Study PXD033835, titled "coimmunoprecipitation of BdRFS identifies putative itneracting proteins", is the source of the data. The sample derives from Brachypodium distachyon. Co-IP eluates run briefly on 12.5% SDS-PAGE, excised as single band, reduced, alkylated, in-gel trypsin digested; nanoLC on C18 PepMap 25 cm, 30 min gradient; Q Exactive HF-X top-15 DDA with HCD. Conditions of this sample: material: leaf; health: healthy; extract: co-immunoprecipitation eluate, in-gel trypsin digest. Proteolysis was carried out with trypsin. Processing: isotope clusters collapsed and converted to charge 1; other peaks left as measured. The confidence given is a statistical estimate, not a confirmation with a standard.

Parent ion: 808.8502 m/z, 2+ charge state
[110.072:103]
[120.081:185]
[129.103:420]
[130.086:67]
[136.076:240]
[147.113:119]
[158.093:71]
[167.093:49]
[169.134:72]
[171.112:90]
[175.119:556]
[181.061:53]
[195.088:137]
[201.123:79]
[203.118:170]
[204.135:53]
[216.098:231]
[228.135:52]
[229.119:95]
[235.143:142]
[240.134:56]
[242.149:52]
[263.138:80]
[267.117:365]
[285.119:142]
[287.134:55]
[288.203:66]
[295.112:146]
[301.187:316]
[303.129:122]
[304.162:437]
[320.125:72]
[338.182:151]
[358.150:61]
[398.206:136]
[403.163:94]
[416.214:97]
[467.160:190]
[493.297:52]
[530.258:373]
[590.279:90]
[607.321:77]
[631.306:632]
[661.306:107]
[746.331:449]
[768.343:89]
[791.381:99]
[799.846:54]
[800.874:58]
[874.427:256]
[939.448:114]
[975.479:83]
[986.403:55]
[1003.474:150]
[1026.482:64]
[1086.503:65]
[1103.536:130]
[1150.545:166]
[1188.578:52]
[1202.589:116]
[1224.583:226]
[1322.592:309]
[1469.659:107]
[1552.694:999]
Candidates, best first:
  M[Oxidation]FGDFQ[Deamidated]KDTPEER | 0.99
Modified residues: oxidation on M1 and deamidation on Q6; Calculated mass: 1615.6824 Da; Mass error: +2.1 ppm; Matched intensity: 45%; Protein: transketolase (LOC100837200, I1H1V5); Position in protein: 469-481; Protein's organism: Brachypodium distachyon; Observed mass: 1615.686 Da; Residues the ladder does not order: G3-D4, P10-E11
Annotated peaks:
175.119  y1
304.162  y2
530.258  y4
631.306  y5
746.331  y6
874.427  y7
1003.474  y8
1150.545  y9
1322.592  y11
1469.659  y12
295.112  b2
467.160  b4
986.403  b8
158.093  y1-17
287.134  y2-17
403.163  b4-64
267.117  a2
799.846  p-18^2
320.125  internal FGD
120.081  immonium F